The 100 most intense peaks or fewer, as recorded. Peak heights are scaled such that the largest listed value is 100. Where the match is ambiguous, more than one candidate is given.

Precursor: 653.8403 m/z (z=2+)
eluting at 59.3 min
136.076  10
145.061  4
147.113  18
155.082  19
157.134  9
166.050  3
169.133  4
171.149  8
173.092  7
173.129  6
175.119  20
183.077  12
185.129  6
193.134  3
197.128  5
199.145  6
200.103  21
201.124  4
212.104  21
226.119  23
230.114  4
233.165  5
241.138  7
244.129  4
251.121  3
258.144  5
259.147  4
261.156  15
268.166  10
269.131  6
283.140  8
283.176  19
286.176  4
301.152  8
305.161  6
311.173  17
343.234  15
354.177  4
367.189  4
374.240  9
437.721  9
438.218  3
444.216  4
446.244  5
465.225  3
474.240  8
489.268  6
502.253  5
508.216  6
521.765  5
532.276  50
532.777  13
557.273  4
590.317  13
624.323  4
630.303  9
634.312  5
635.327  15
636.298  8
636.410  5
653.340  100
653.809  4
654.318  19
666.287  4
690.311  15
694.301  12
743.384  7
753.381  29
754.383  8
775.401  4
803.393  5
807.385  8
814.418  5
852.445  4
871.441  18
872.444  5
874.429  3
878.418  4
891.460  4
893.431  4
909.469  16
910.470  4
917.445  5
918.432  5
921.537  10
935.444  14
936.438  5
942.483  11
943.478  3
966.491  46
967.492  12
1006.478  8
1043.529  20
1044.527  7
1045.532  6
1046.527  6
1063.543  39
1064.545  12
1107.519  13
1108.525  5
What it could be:
1) GSVPGGVYTDLNK	90%
Mods: none | Chemical formula: C57H91N15O20 | Monoisotopic mass: 1305.6565 Da | Precursor mass error: +7.3 ppm | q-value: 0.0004 | Taxon: Bombyx mori | Measured neutral mass: 1305.666 Da | Residues the ladder does not order: G1-S2
Peak annotations:
y10++ 532.276
y9 966.491
y10 1063.543
y6 753.381
b3-H2O 226.119
internal PGG 212.104
y1 147.113
internal VPGG 311.173
y8 909.469
y2 261.156
y5 590.317
y10++ isotope 532.777
y10 isotope 1064.545
y9 isotope 967.492
imm Y 136.076
y3 374.240
y6 isotope 754.383
y4 489.268
y7 852.445
b3 244.129
y8 isotope 910.470
y8-H2O 891.460
b2 145.061

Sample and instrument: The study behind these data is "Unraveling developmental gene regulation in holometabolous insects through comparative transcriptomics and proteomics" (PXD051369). Derived from Bombyx mori. Experimental condition: material: whole animal; time: pupa, day 3 post-pupation; stage: pupa. enzyme=trypsin. Fragmentation: HCD; instrument: Orbitrap Exploris 480.